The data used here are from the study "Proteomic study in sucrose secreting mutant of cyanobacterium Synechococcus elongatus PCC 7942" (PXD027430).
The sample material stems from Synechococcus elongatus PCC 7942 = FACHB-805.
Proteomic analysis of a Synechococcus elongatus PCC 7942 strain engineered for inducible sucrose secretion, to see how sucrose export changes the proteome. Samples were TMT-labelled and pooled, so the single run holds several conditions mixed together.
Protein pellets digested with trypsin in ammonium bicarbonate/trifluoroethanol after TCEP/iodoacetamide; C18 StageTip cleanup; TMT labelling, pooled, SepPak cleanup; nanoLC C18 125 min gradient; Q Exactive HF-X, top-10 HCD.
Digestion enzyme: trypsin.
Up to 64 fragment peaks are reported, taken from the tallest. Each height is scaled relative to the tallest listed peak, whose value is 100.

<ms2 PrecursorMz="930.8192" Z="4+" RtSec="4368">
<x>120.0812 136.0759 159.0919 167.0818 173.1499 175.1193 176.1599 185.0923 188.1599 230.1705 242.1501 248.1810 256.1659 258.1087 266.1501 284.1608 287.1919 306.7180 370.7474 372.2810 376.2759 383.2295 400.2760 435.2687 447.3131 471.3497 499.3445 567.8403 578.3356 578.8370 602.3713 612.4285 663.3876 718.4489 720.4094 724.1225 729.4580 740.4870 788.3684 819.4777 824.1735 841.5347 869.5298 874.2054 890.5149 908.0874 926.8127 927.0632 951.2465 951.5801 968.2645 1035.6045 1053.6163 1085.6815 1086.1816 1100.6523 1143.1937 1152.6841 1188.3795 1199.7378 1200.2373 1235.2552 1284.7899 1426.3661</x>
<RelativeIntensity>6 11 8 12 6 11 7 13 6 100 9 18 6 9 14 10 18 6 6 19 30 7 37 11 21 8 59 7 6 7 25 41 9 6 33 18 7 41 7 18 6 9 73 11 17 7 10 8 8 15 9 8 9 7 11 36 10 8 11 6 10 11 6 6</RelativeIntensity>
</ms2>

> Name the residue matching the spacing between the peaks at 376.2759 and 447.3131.
Taking the difference yields 71.0372, in agreement with alanine (A), residue mass 71.0371.

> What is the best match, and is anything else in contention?
(tmt)-GIVLQEPSVVAIDQNLK(tmt)K(tmt)PLAVGSEAK(tmt)
Match confidence: 0.99

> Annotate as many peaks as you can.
{"internal-PS-H2O": 167.0818, "internal-PS": 185.0923, "tag ion": 230.1705, "internal-LQ": 242.1501, "internal-QE": 258.1087, "internal-PSV-H2O": 266.1501, "internal-PSV": 284.1608, "b1": 287.1919, "a2": 372.2810, "y1": 376.2759, "internal-PSVV": 383.2295, "b2": 400.2760, "y2": 447.3131, "a3": 471.3497, "b3": 499.3445, "b4": 612.4285, "y4": 663.3876, "y5": 720.4094, "y14 3+": 724.1225, "y10 2+": 729.4580, "b5": 740.4870, "y6": 819.4777, "a6": 841.5347, "b6": 869.5298, "b18 3+": 874.2054, "y7": 890.5149, "y11 2+": 908.0874, "y21 3+": 951.2465, "y21 3+ M+1": 951.5801, "b8-H2O": 1035.6045, "b8": 1053.6163, "y14 2+": 1085.6815, "y14 2+ M+1": 1086.1816, "y9": 1100.6523, "y15 2+": 1143.1937, "b9": 1152.6841, "y16 2+": 1199.7378, "y16 2+ M+1": 1200.2373, "y17 2+": 1235.2552, "y18 2+": 1284.7899, "y21 2+": 1426.3661}

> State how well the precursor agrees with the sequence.
The calculated m/z equals 930.8166; accordingly, the error equals +2.8 ppm.

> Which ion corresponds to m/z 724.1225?
The annotation at m/z 724.1225 is y14 3+, which stands for the last 14 residues (QNLKKPLAVGSEAK), charge 3+.

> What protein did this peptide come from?
Cell shape-determining protein MreB (mreB, Q31RI7), residues 30 to 56.

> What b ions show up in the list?
b1, b2, b3, b4, b5, b6, b8, b9 and b18.